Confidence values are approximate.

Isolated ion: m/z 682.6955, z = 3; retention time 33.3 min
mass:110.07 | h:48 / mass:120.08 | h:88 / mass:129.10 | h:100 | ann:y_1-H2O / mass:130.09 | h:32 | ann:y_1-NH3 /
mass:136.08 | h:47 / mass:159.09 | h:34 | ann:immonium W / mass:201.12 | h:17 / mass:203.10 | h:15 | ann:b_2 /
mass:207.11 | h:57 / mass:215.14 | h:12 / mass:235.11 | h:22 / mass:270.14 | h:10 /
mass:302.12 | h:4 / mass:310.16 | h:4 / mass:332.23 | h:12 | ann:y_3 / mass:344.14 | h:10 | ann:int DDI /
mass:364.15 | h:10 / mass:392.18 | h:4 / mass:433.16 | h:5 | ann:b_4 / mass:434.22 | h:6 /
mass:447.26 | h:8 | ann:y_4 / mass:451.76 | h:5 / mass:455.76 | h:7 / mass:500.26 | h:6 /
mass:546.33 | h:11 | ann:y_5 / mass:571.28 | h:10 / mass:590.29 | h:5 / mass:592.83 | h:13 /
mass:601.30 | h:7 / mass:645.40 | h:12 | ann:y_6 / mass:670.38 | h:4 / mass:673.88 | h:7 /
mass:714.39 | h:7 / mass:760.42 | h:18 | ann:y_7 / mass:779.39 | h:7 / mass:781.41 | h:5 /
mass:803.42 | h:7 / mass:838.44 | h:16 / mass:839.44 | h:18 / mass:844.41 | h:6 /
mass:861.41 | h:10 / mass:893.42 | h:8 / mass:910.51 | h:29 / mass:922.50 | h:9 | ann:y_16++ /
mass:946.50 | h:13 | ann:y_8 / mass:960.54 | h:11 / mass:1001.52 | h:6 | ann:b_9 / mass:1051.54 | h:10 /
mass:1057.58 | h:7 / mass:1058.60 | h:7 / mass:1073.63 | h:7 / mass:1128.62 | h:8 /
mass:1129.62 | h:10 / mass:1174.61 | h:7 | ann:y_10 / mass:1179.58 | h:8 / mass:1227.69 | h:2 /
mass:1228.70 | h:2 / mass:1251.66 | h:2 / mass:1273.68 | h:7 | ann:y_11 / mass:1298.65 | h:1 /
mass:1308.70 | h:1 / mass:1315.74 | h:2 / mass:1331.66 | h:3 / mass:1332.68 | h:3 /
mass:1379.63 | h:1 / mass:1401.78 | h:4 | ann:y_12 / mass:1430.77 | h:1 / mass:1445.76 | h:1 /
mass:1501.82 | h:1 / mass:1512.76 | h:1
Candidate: TTDDIVKVEVWDVVDKGK (prob. 0.99)
Modifications: none
Elemental formula: C91H148N22O31
Mass error: -1.7 ppm
Bonds covered: 12 of 17
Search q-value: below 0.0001
Protein match: Rab-like protein 6 (RABL6, Q3YEC7)
Location: 89-106
Taxon: Homo sapiens
Measured neutral mass: 2045.065 Da

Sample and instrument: The specimen is from Homo sapiens. Digestion: trypsin. These are HCD spectra.